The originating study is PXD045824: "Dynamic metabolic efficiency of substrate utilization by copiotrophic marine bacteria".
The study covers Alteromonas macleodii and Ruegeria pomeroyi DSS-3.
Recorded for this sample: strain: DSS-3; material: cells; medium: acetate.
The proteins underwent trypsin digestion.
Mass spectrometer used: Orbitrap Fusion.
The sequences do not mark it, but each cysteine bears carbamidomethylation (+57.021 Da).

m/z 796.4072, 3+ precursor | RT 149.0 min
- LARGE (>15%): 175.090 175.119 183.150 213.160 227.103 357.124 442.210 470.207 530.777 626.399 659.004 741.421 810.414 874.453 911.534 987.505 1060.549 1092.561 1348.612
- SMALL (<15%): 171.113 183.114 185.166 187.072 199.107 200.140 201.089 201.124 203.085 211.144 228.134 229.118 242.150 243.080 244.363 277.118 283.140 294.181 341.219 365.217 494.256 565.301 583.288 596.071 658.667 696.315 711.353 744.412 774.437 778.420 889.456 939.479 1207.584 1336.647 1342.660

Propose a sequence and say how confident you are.
[Gln->pyro-Glu]-QMNILQVAGLFEPGQNVAEAFK - 99%

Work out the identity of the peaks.
183.114 y3 2+, 228.134 int. VAG, 242.150 int. AGL, 243.080 b2, 283.140 int. PGQ, 294.181 y2, 341.219 int. NIL, 357.124 b3, 365.217 y3, 442.210 a4, 470.207 b4, 494.256 y4, 530.777 y10 2+, 565.301 y5, 583.288 b5, 711.353 b6, 778.420 y7, 810.414 b7, 889.456 y8-NH3, 1060.549 y10, 1336.647 y12